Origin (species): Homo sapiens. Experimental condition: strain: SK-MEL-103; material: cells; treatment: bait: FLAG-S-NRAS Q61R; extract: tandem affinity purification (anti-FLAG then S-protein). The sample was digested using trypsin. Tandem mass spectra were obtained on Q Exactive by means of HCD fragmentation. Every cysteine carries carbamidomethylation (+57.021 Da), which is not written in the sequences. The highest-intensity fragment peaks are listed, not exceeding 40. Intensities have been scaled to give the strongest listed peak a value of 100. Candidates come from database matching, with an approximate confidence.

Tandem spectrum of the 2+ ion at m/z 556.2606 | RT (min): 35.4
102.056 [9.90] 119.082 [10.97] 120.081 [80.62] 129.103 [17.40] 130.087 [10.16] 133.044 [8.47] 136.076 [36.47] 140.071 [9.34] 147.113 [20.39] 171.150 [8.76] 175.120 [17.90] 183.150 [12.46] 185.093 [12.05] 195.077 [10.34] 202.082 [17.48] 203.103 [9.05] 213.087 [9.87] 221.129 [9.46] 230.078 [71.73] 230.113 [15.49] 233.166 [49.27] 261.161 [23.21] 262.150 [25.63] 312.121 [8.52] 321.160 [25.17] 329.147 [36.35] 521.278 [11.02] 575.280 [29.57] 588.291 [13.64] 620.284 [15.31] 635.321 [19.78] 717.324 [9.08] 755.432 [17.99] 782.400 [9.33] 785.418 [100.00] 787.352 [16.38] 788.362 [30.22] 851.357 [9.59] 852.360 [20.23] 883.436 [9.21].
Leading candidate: none found